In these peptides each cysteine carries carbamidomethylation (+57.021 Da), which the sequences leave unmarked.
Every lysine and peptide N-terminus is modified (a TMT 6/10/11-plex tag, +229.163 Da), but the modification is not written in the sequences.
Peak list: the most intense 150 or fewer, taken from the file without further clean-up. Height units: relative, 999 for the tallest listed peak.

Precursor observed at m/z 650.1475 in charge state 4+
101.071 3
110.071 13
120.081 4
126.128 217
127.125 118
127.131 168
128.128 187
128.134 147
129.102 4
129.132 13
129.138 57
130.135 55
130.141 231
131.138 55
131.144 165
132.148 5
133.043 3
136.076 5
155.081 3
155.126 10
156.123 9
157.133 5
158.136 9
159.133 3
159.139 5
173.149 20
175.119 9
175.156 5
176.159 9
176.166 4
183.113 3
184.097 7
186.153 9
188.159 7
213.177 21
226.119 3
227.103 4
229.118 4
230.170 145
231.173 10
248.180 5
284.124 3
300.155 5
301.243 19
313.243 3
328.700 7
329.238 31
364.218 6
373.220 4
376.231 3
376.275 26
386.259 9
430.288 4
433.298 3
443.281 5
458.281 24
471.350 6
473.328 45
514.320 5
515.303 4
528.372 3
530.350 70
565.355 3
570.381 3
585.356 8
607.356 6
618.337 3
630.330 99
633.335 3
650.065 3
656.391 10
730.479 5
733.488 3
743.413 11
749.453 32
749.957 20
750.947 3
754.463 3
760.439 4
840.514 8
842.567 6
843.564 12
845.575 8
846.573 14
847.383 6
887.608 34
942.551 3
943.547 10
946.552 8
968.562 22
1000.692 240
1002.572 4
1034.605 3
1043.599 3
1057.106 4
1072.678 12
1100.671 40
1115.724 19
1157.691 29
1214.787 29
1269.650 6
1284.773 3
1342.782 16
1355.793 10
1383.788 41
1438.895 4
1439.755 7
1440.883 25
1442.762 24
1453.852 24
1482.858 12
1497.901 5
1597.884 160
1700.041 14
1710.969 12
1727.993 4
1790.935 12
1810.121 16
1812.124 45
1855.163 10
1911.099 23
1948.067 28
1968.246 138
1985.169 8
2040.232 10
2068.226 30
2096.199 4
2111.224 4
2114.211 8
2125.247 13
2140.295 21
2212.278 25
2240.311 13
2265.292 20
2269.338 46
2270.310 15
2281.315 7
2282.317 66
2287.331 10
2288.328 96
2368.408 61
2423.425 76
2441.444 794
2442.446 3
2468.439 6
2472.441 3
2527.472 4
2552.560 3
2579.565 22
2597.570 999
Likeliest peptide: VEGDLKGPEVDIKGPK
Estimated confidence: 0.50
Other possibilities: VEGDLKGPEVDLKGPK (0.50)
Neutral mass: 2596.561 Da
Annotation (best match): 2597.570: p, 1000.692: y5, 130.141: reporter ion, 126.128: reporter ion, 128.128: reporter ion, 127.131: reporter ion, 131.144: reporter ion, 1597.884: b11, 128.134: reporter ion, 230.170: cleaved tag, 1968.246: y12, 127.125: reporter ion, 630.330: b4, 530.350: y3, 129.138: reporter ion, 131.138: reporter ion, 130.135: reporter ion, 2269.338: y15, 473.328: y2, 1383.788: b9, 1100.671: b6, 887.608: y4, 749.453: y10^2, 329.238: b1, 2068.226: b13, 1157.691: b7, 1214.787: y7, 376.275: y1, 1440.883: y9, 458.281: b2, 2140.295: y14, 749.957: y10^2 13C, 301.243: a1, 1115.724: y6, 2125.247: b14, 129.132: reporter ion, 1072.678: a6, 1482.858: b10, 1710.969: b12, 743.413: b5, 1855.163: y11, 1355.793: a9, 2040.232: a13, 231.173: cleaved tag 13C, 132.148: reporter ion 13C, 1497.901: y10, 515.303: b3, 430.288: a2, 284.124: GPE internal, 528.372: LKG internal

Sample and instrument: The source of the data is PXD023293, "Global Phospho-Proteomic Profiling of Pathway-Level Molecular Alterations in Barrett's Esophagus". The sample derives from Homo sapiens. Experimental condition: material: esophageal biopsy; multiplexed: Barrett's esophagus, paired adjacent normal and non-Barrett's control biopsies. The protein sample was treated with trypsin for digestion. Tandem mass spectra were obtained on Q Exactive HF-X. Multiply charged fragments may be listed at their singly charged m/z, since the data were charge-deconvoluted.